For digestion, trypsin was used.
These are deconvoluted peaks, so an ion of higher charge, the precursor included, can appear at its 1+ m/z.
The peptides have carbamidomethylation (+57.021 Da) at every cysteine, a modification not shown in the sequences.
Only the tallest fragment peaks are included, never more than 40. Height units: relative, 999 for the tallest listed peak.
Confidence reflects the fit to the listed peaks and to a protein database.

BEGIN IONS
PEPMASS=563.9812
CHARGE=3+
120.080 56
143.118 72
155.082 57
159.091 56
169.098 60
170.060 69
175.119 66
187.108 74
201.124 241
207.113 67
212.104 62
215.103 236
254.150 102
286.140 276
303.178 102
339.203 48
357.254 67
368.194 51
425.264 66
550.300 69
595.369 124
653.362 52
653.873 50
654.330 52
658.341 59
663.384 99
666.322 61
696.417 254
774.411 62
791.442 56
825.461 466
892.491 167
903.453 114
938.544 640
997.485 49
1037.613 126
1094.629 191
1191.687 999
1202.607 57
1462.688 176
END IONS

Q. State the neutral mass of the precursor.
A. The expression (m/z − 1.00728) × 3 evaluates to 1688.922 Da.

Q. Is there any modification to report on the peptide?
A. Yes. The peptide carries the following: deamidation on N2.

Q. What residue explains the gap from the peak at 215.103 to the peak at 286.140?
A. Here the gap is 71.037, a match for alanine (A) with its residue mass of 71.037.

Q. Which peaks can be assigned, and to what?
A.
y1 +R 175.12
y3 +HL 425.26
y5 +GI 595.37
y6 +T 696.42
y7 +E 825.46
y8 +I 938.54
y9 +V 1037.61
y10 +G 1094.63
y11 +P 1191.69
y12^2+ +N 653.36
b2 +VN[Deamidated] 215.10
b3 +A 286.14
a2 187.11
int. PG 155.08
int. NP 212.10
int. PGV 254.15
int. VNPG 368.19

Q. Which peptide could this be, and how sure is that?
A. VN[Deamidated]AVNPGVIETGIHLR
ID confidence: 0.98
Competing matches: none